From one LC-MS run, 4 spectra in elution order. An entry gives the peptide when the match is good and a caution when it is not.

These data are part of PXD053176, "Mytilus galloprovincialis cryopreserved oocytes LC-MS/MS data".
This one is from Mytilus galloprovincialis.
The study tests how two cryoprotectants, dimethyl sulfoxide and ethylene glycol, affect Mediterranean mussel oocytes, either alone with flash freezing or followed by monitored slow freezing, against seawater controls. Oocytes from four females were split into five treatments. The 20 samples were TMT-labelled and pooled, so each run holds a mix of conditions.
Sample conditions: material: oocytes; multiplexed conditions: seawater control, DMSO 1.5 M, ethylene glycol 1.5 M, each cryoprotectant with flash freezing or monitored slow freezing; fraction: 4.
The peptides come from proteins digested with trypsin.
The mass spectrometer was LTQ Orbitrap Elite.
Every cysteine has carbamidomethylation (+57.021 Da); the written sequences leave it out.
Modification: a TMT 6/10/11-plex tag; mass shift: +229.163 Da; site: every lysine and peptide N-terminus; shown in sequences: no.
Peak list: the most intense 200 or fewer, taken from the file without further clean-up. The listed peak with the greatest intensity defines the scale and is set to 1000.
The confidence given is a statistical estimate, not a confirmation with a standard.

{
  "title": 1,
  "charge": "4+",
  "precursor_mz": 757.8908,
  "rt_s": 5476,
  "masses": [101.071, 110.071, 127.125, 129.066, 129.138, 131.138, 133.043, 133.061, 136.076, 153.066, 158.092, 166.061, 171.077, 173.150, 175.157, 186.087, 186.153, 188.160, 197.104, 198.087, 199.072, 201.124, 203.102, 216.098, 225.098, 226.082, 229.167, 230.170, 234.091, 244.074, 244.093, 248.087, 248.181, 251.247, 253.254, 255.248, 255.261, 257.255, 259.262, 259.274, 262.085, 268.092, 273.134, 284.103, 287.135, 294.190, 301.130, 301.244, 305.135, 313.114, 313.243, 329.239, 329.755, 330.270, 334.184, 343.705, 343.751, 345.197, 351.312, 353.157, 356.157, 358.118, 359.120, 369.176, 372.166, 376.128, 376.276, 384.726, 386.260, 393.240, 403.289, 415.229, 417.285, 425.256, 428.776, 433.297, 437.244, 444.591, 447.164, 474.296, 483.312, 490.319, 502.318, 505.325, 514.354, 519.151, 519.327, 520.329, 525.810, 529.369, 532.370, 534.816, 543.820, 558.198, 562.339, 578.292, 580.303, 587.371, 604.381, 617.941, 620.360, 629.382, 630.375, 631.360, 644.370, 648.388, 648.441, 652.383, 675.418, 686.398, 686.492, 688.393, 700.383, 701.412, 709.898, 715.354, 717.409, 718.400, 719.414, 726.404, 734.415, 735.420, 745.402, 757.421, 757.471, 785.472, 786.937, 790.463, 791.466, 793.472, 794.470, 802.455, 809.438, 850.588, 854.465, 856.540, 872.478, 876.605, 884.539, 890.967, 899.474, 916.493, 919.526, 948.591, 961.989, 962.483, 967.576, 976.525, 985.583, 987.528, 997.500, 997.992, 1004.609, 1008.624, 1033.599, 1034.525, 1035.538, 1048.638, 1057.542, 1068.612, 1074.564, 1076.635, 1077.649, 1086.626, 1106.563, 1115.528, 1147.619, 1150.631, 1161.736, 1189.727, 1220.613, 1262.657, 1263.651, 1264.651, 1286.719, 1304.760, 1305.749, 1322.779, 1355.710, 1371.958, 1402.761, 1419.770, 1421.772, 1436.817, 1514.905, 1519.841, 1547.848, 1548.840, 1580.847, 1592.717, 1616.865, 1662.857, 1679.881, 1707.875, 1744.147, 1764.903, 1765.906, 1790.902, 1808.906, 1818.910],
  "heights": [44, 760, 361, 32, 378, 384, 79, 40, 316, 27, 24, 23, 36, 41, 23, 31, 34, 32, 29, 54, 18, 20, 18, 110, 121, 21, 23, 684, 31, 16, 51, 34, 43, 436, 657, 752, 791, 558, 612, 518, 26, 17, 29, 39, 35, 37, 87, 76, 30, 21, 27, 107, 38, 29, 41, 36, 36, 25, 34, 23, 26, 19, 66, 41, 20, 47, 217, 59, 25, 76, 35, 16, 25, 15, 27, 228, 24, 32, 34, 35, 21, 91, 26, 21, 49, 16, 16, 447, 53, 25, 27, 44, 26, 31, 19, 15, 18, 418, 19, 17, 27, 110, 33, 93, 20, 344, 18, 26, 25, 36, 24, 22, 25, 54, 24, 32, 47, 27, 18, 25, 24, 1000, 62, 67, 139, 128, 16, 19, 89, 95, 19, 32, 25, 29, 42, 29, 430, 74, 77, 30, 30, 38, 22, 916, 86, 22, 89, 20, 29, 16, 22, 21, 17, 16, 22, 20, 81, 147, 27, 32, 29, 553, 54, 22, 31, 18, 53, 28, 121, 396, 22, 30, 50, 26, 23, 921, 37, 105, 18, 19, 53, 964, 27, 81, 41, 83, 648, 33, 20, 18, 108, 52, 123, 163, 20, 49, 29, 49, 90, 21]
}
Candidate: VKFDQIDN[Deamidated]QCTNAYHSQSGK
How sure: 90%
Modifications: deamidation on N8
Theoretical neutral mass: 3027.5329 Da
Backbone bonds with an ion: 17 of 19
Peaks accounted for: 735.420 y5 | 1304.760 b7 | 948.591 b4 | 110.071 imm H | 230.170 tag ion | 1547.848 b9 | 520.329 y3 | 872.478 y6 | 1189.727 b6 | 131.138 reporter ion | 129.138 reporter ion | 127.125 reporter ion | 648.388 y4 | 136.076 imm Y | 433.297 y2 | 376.276 y1 | 1707.875 b10 | 1679.881 a10 | 1161.736 a6 | 225.098 int. HS | 216.098 int. TN | 329.239 b1 | 631.360 y4-NH3 | 1808.906 b11 | 301.130 int. YH | 961.989 b12(2+) | 1519.841 a9 | 1035.538 y7 | 133.043 imm C(cam) | 301.244 a1 | 359.120 int. DN[Deamidated]Q | 198.087 int. TN-H2O | 1402.761 b8-NH3 | 244.093 int. DQ | 1790.902 b11-H2O | 717.409 y5-H2O | 376.128 int. CTN | 101.071 imm Q | 854.465 y6-H2O | 343.751 b2(2+) | 287.135 int. TNA | 447.164 int. CTNA | 1548.840 b9+i | 630.375 y4-H2O | 234.091 int. CT-CO | 186.087 int. NA | 273.134 int. YH-CO | 197.104 int. HS-CO | 718.400 y5-NH3 | 620.360 int. KFD | 502.318 y3-H2O | 262.085 int. CT | 417.285 b3(2+) | 686.492 b2 | 158.092 int. NA-CO | 353.157 int. HSQ | 997.500 b13(2+) | 1220.613 y9 | 962.483 b12(2+)+i | 644.370 b7-NH3(2+) | 372.166 int. AYH | 358.118 int. CTN-H2O | 1592.717 y12-NH3 | 244.074 int. CT-H2O | 519.151 int. DN[Deamidated]QC

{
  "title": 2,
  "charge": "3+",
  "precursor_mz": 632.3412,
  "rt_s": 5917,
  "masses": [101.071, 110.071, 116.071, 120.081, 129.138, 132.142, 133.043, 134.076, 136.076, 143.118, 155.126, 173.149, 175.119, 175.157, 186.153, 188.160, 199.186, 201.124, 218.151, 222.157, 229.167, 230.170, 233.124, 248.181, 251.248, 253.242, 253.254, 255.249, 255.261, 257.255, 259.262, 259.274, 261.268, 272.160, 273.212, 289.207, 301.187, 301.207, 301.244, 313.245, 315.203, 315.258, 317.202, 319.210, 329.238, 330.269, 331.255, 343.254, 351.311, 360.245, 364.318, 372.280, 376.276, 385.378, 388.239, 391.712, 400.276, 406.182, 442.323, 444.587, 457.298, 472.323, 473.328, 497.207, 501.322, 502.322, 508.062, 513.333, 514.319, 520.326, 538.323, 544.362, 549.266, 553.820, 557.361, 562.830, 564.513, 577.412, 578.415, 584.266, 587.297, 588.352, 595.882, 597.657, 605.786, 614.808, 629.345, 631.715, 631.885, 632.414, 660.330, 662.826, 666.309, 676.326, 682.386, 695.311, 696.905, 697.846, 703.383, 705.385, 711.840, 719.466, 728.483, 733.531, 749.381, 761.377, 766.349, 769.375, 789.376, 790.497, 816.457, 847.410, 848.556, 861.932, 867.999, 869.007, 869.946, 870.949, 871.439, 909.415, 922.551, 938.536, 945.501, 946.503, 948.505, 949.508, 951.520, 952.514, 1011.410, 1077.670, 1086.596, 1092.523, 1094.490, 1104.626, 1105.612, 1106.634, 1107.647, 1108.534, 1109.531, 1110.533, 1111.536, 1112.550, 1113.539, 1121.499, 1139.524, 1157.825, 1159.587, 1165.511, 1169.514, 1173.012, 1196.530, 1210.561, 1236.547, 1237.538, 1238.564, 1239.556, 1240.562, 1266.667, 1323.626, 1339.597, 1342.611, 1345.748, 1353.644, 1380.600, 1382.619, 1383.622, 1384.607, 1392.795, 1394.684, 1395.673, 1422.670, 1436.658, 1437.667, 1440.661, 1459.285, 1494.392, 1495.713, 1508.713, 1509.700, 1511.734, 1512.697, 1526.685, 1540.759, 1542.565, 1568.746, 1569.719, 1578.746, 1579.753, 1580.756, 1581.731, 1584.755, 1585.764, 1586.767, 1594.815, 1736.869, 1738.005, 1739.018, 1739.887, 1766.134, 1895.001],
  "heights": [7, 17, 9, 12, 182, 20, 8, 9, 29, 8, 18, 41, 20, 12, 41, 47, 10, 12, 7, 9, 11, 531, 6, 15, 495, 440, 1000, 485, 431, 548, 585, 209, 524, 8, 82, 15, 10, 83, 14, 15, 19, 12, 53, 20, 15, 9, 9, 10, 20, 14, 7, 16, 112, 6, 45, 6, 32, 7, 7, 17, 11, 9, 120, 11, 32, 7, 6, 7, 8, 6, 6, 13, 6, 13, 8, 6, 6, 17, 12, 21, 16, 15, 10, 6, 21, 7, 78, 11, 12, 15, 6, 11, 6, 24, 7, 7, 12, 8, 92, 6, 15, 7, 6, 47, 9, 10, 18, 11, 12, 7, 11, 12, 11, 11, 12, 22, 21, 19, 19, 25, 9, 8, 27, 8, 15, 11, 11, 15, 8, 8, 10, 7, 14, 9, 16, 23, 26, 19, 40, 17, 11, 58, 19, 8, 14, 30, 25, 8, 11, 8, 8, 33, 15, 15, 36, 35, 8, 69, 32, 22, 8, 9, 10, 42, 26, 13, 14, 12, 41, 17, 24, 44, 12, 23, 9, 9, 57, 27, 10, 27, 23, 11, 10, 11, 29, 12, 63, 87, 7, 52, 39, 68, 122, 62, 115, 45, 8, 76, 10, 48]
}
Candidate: unknown

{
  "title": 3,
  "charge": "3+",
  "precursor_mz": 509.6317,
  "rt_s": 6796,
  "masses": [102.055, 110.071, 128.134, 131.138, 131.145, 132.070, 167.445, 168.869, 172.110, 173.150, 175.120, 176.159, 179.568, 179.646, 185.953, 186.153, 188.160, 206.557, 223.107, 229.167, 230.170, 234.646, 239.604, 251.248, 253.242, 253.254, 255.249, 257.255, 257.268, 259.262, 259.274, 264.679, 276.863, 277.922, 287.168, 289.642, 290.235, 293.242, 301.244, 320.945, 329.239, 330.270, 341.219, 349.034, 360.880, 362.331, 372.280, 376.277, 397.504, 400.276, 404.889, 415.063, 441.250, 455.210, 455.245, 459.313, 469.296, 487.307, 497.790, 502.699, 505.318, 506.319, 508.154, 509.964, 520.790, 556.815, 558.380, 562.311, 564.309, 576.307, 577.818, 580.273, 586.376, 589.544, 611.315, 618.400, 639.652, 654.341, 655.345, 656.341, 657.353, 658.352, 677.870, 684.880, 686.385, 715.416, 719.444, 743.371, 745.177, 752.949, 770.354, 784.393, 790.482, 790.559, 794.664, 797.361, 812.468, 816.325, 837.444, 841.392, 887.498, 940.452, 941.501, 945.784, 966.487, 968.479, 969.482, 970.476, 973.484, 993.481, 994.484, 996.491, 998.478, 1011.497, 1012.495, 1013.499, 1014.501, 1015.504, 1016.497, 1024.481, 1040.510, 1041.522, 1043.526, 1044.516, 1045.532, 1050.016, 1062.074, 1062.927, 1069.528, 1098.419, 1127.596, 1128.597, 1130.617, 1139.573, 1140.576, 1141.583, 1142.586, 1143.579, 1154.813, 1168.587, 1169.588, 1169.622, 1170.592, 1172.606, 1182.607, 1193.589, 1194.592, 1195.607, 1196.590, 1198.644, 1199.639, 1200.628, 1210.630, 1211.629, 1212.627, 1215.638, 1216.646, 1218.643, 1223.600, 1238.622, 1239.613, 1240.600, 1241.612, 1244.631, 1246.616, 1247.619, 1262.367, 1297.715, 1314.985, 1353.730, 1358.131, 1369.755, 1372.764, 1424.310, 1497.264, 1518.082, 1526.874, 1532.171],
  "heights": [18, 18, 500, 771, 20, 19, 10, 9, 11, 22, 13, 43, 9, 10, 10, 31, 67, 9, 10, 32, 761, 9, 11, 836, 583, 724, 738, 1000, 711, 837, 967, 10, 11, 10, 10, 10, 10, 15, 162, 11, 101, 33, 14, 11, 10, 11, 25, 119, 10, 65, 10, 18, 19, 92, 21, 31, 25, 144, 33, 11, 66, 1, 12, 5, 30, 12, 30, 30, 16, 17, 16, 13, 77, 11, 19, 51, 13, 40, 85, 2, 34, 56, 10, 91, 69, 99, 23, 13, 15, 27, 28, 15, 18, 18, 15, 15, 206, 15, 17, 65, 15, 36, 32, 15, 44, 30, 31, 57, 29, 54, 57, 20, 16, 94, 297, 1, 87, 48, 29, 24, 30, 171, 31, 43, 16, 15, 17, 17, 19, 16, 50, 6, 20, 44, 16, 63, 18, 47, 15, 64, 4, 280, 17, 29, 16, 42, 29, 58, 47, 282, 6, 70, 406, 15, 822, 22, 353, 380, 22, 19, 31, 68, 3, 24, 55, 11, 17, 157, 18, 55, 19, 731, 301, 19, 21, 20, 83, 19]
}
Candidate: unassigned

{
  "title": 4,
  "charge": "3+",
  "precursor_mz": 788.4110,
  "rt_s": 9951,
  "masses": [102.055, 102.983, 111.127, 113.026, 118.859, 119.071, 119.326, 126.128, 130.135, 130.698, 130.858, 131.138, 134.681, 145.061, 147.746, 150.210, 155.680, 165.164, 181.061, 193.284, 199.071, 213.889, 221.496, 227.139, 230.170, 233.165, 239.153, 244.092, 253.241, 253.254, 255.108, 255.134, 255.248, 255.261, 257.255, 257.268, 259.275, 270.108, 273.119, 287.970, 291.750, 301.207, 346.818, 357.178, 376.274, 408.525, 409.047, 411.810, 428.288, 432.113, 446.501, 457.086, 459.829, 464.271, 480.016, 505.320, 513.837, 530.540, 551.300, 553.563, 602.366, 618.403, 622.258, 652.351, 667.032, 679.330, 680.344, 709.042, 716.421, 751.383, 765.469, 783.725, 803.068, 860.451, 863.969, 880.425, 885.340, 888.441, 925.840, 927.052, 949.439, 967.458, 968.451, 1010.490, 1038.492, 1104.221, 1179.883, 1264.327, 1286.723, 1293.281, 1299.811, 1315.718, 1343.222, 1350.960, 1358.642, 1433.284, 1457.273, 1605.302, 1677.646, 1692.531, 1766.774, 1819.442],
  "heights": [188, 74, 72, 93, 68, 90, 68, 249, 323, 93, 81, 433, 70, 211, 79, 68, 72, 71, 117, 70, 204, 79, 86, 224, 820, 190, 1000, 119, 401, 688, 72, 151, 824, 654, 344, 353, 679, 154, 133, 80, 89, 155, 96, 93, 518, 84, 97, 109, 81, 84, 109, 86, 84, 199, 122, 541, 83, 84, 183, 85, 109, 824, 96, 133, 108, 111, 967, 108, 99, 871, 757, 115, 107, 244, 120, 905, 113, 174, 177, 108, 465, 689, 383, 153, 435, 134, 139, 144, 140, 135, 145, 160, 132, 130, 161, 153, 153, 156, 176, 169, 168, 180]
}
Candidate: AYSEAESAFGN[Deamidated]GALFLEK
How sure: 90%
Modifications: deamidation on N11
Theoretical neutral mass: 2362.2098 Da
Backbone bonds with an ion: 12 of 17
Peaks accounted for: 680.344 b4 | 880.425 b6 | 751.383 b5 | 618.403 y3 | 230.170 tag ion | 765.469 y4 | 967.458 b7 | 505.320 y2 | 376.274 y1 | 949.439 b7-H2O | 1038.492 b8 | 131.138 reporter ion | 130.135 reporter ion | 126.128 reporter ion | 464.271 b2 | 102.055 imm E | 551.300 b3 | 301.207 b1 | 652.351 a4 | 244.092 int. N[Deamidated]GA | 357.178 int. N[Deamidated]GAL